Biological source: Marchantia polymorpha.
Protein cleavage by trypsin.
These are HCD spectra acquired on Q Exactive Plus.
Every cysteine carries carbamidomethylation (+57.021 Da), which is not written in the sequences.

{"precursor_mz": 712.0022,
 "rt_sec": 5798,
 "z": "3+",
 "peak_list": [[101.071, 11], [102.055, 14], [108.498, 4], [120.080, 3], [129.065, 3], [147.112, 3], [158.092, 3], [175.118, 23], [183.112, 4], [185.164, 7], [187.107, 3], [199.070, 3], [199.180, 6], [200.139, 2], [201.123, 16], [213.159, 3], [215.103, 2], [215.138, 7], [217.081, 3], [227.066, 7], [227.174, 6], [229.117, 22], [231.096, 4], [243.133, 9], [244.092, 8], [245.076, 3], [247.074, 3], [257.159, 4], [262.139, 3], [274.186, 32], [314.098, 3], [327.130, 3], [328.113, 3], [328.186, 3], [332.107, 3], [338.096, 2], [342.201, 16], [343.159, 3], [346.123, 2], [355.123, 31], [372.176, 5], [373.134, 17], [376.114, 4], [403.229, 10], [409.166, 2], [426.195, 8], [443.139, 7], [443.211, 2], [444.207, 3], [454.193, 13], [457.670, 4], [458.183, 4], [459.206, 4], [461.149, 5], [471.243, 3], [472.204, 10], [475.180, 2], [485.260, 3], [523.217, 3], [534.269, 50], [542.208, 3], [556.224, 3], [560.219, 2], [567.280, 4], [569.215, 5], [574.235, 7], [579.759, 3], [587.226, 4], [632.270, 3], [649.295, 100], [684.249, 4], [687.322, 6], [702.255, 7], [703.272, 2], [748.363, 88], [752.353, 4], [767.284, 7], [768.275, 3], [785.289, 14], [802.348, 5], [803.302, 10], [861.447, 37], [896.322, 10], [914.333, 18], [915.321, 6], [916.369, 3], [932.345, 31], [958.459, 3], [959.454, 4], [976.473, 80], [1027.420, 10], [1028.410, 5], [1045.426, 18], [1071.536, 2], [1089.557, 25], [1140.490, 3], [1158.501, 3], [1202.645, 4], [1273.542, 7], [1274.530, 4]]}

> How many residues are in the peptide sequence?
Its length is 18 residues.

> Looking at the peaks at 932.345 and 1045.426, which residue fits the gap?
Taking the difference yields 113.081, in agreement with leucine or isoleucine (L/I), residue mass 113.084.

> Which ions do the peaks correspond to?
175.118 is y1 +R | 274.186 is y2 +V | 403.229 is y3 +E | 534.269 is y4 +M | 649.295 is y5 +D | 748.363 is y6 +V | 861.447 is y7 +L | 976.473 is y8 +D | 1089.557 is y9 +L | 1202.645 is y10 +L | 245.076 is b2 +ED | 373.134 is b3 +Q | 472.204 is b4 +V | 587.226 is b5 +D | 702.255 is b6 +D | 803.302 is b7 +T | 932.345 is b8 +E | 1045.426 is b9 +L | 1273.542 is b11 +LD | 158.092 is y1-17 | 257.159 is y2-17 | 632.270 is y5-17 | 958.459 is y8-18 | 959.454 is y8-17 | 227.066 is b2-18 | 355.123 is b3-18 | 454.193 is b4-18 | 569.215 is b5-18 | 684.249 is b6-18 | 785.289 is b7-18 | 914.333 is b8-18 | 915.321 is b8-17 | 1027.420 is b9-18 | 1028.410 is b9-17 | 102.055 is a1 | 217.081 is a2 | 444.207 is a4 | 185.164 is internal LV-28 | 187.107 is internal VD-28 | 199.180 is internal LL-28 | 201.123 is internal LD-28 | 213.159 is internal LV | 215.103 is internal VD | 215.138 is internal EL-28 | 227.174 is internal LL | 229.117 is internal LD | 231.096 is internal TE | 243.133 is internal EL | 244.092 is internal DQ | 247.074 is internal DM | 314.098 is internal DDT-18 | 328.113 is internal DTE-18 | 328.186 is internal DLV | 332.107 is internal DDT | 342.201 is internal LLD | 343.159 is internal DQV | 346.123 is internal DTE | 376.114 is internal DME | 443.211 is internal DLVD | 458.183 is internal DQVD | 459.206 is internal DTEL | 461.149 is internal DDTE | 471.243 is internal ELLD | 101.071 is imm Q

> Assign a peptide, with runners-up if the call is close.
EDQVDDTELLDLVDMEVR (high, 99%)

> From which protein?
Elongation factor Tu (AXG93_1052s1180, A0A176VVX8), residues 250 to 267 (other genes whose proteins hold it: 1).